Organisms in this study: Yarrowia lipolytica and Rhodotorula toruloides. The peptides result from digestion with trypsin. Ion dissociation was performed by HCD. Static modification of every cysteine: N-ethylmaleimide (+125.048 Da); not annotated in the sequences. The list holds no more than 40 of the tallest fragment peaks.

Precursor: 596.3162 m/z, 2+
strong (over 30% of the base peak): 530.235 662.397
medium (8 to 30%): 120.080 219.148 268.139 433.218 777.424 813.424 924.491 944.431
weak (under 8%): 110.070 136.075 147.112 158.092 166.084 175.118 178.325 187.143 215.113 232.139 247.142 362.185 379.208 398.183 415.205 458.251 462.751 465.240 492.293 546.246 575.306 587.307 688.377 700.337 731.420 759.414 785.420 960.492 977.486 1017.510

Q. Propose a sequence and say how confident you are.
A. (pyro)-QRFDGILFGR
Confidence: very strong

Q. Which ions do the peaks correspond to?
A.
662.397: y6
530.235: b4
120.080: imm F
268.139: b2
777.424: y7
813.424: b7
924.491: y8
492.293: y4
700.337: b6
175.118: y1
1017.510: b9
587.307: parent-H2O++
759.414: y7-H2O
379.208: y3
362.185: y3-NH3
960.492: b8
215.113: y2-NH3
415.205: b3
398.183: b3-NH3
232.139: y2
158.092: y1-NH3
462.751: y8++

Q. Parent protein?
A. 60S ribosomal protein l11 (Rt10032_c01g0528, A0A511K839, Rhodotorula toruloides), residues 168 to 177; number of other genes with the same peptide: 3.